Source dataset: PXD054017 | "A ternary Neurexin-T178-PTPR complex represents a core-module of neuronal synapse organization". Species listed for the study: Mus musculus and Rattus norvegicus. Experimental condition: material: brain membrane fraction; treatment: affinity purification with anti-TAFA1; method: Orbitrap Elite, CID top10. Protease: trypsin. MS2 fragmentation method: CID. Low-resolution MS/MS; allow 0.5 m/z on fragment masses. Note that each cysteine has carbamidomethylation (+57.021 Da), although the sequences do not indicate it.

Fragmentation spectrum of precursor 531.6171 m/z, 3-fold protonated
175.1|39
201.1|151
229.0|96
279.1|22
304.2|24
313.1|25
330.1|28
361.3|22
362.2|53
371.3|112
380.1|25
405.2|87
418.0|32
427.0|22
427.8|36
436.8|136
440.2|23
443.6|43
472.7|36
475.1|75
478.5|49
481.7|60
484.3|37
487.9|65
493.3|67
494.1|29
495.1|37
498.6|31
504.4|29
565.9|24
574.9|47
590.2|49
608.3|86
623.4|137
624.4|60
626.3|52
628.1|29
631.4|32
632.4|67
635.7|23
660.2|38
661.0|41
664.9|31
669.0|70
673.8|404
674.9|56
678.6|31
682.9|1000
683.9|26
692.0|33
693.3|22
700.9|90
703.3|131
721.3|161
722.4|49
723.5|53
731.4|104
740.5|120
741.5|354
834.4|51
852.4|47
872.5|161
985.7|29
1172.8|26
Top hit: no confident match